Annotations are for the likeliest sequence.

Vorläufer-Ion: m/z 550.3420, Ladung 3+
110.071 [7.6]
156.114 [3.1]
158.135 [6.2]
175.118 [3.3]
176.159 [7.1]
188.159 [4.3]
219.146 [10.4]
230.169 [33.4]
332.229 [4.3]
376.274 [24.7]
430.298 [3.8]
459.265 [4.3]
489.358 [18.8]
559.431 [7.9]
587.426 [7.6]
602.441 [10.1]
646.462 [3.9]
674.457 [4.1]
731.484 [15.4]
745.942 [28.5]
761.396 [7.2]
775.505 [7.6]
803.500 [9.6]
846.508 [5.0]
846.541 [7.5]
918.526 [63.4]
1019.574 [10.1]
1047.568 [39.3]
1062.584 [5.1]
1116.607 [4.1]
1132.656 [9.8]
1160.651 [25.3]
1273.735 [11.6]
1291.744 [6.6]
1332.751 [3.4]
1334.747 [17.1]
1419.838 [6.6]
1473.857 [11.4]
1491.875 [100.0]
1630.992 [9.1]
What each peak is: 376.274 y1 +K[TMT6plex] | 489.358 y2 +L | 602.441 y3 +L | 731.484 y4 +E | 846.508 y5 +D | 1062.584 y7 +SE | 587.426 b1 +[TMT6plex]-K[TMT6plex] | 674.457 b2 +S | 803.500 b3 +E | 918.526 b4 +D | 1047.568 b5 +E | 1160.651 b6 +L | 1273.735 b7 +L | 559.431 a1 | 646.462 a2 | 775.505 a3 | 1019.574 a5 | 1132.656 a6 | 230.169 cleaved tag
Ranked matches:
* [TMT6plex]-K[TMT6plex]SEDELLK[TMT6plex] [confident]
Modifications: a TMT 6/10/11-plex tag on the N-terminus, a TMT 6/10/11-plex tag on K1 and a TMT 6/10/11-plex tag on K8; Theoretical neutral mass: 1648.0016 Da; Error: +1.6 ppm; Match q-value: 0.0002; Neutral mass: 1648.004 Da

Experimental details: The sample under study is from Nematostella vectensis. Conditions of this sample: material: decellularized mesoglea (extracellular matrix). Protein digestion was performed with trypsin. Spectrometer: Q Exactive.